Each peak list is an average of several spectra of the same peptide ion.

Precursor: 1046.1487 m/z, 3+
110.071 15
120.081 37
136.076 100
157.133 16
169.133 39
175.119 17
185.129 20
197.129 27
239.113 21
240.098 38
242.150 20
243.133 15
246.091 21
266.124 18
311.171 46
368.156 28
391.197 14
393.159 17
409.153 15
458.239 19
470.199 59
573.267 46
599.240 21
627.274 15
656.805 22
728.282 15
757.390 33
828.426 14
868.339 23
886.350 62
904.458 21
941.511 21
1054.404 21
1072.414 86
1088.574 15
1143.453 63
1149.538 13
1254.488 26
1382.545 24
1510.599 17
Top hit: LAPVNFDALFMNYLQQQAGEGTEEHQDA
How sure: fairly high, 90%
Mods: none; Monoisotopic mass: 3135.4244 Da; Cleavages seen: 11 of 27; Protein: Protein-export protein SecB (secB, P0AG86); Protein's organism: Escherichia coli
Ion assignments: 136.08 [imm. Y] | 1072.41 [y10] | 1143.45 [y11] | 886.35 [y8] | 470.20 [y4] | 573.27 [int PVNFD] | 311.17 [int PVN] | 169.13 [int PV-CO] | 120.08 [imm. F] | 757.39 [b7] | 197.13 [int PV] | 1254.49 [y12-NH3] | 1382.55 [y13-NH3] | 868.34 [y8-H2O] | 1054.40 [y10-H2O] | 246.09 [int MN] | 941.51 [b9] | 599.24 [y5] | 242.15 [int LQ] | 185.13 [b2] | 458.24 [int PVNF] | 266.12 [int HQ] | 393.16 [int FMN] | 1510.60 [y14-NH3] | 157.13 [a2] | 110.07 [imm. H] | 1088.57 [b10] | 728.28 [y6] | 409.15 [int MNY] | 828.43 [b8] | 391.20 [int NYL]

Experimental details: Taxonomy: Escherichia coli. The peptide ions were fragmented by HCD.